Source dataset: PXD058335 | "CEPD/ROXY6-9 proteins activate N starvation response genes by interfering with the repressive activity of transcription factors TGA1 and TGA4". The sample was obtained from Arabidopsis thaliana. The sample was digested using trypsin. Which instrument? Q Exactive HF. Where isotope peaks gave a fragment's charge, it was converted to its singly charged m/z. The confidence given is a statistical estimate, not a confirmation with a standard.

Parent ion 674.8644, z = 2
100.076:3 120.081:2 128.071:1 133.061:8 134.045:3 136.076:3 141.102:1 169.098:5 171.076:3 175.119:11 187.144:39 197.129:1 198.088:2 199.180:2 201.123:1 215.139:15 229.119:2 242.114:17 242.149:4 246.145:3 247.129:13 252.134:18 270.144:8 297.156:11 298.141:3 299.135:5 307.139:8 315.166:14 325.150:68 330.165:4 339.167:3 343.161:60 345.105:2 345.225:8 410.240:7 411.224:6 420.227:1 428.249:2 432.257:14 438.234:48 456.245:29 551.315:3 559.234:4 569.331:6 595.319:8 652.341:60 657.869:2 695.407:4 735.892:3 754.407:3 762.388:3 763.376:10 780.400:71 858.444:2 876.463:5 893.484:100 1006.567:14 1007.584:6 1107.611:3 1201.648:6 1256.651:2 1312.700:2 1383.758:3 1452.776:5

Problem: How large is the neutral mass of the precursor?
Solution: The neutral mass is 1347.714 Da, from (m/z − 1.00728) × 2.

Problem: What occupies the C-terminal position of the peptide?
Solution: Arginine, written R.

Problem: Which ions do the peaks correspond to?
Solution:
  175.119 y1 +R
  345.225 y3 +GI
  432.257 y4 +S
  595.319 y5 +Y
  652.341 y6 +G
  780.400 y7 +Q
  893.484 y8 +L
  1006.567 y9 +L
  1107.611 y10 +T
  128.071 b1 +(+27.99)-V
  242.114 b2 +N
  343.161 b3 +T
  456.245 b4 +L
  569.331 b5 +L
  754.407 b7 +QG
  762.388 y7-H2O
  763.376 y7-NH3
  876.463 y8-NH3
  325.150 b3-H2O
  438.234 b4-H2O
  551.315 b5-H2O
  100.076 a1
  315.166 a3
  428.249 a4
  187.144 internal TL-CO
  197.129 internal TL-H2O
  215.139 internal TL
  242.149 internal LQ
  136.076 Y immonium

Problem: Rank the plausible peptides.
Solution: (+27.99)-VNTLLQGYSGIR
Posterior probability: 90%

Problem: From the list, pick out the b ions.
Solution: b1, b2, b3, b4, b5 and b7.

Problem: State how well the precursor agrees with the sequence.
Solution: Theoretical m/z = 674.8646, thus error = -0.3 ppm.